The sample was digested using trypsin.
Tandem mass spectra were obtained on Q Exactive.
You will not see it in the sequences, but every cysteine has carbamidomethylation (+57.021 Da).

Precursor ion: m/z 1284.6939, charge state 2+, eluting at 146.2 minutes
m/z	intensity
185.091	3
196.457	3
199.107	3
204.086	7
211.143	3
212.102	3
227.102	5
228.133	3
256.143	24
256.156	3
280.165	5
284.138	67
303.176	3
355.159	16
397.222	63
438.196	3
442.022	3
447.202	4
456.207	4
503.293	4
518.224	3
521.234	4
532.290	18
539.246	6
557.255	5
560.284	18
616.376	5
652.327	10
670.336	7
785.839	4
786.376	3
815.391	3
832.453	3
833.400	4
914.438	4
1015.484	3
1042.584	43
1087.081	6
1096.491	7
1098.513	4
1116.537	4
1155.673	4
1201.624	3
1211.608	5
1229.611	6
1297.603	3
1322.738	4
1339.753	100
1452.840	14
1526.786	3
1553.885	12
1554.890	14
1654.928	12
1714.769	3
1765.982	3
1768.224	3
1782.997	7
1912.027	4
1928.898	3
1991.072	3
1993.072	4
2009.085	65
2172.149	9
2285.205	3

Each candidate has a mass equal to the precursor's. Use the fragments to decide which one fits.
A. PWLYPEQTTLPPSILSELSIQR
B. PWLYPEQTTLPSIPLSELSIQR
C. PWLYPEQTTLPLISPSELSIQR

It's B: PWLYPEQTTLPSIPLSELSIQR. For the b and y ions, the match counts are 21 for A, 23 for B and 21 for C.

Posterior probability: 0.99
Peaks accounted for: y2+ = 303.176 | y4+ = 503.293 | y5+ = 616.376 | y7+ = 832.453 | y9+ = 1042.584 | y10+ = 1155.673 | y12+ = 1339.753 | y13+ = 1452.840 | y14+ = 1553.885 | y15+ = 1654.928 | y16+ = 1782.997 | y17+ = 1912.027 | y18+ = 2009.085 | y19+ = 2172.149 | b2+ = 284.138 | b3+ = 397.222 | b4+ = 560.284 | b6+ = 786.376 | b7+ = 914.438 | b8+ = 1015.484 | b9+ = 1116.537 | b10+ = 1229.611 | b13+ = 1526.786 | y12-NH3+ = 1322.738 | y18-H2O+ = 1991.072 | b9-H2O+ = 1098.513 | b10-H2O+ = 1211.608 | a2+ = 256.143 | a4+ = 532.290 | a10+ = 1201.624 | int. PS = 185.091 | int. PE-CO = 199.107 | int. LP = 211.143 | int. PE = 227.102 | int. PEQ = 355.159 | int. PEQT = 456.207 | int. YPEQ = 518.224 | int. PEQTT = 557.255 | int. PEQTTL = 670.336 | y14+ M+1 = 1554.890